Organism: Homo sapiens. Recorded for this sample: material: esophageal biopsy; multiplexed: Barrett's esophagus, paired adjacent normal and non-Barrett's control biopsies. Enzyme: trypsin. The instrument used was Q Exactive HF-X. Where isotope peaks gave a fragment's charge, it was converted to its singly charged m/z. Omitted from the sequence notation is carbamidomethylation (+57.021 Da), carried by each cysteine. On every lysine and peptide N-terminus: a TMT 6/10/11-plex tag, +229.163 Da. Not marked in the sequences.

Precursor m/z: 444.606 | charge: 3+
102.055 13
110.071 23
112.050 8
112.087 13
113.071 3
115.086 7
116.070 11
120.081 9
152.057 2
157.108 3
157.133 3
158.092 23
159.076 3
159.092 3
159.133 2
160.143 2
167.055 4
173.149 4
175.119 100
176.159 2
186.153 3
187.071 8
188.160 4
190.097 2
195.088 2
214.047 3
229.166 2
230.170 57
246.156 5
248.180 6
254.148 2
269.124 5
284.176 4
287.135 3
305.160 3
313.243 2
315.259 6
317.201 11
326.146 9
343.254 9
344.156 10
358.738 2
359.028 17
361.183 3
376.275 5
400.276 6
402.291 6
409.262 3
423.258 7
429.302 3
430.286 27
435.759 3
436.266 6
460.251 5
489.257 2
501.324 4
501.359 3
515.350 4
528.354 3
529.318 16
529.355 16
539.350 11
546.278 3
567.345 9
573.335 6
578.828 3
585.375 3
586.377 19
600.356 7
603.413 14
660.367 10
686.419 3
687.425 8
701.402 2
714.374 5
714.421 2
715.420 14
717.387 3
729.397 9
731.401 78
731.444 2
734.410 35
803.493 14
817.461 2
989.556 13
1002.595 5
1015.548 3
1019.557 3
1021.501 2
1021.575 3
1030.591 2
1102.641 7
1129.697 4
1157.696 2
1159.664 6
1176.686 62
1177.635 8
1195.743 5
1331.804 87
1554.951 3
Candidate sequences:
- IGEAEAKR, confident
Mods: only the fixed ones
Molecular formula: C52[13C]8H104N14[15N]2O17
Theoretical neutral mass: 1330.7974 Da
Bond coverage: 6 of 7
Protein match: Flotillin-1 (FLOT1, O75955)
Order taken from the database: A6-K7
Matched peaks: 175.119 = y1; 1331.804 = precursor; 230.170 = tag ion; 158.092 = y1-NH3; 529.318 = b3; 603.413 = y3; 803.493 = y5; 112.087 = imm(R-NH3); 989.556 = y7; 102.055 = imm(E); 729.397 = b5; 343.254 = b1; 600.356 = b4; 400.276 = b2; 315.259 = a1; 515.350 = y2-NH3; 501.324 = a3; 1129.697 = a7; 157.108 = y1-H2O; 701.402 = a5; 1157.696 = b7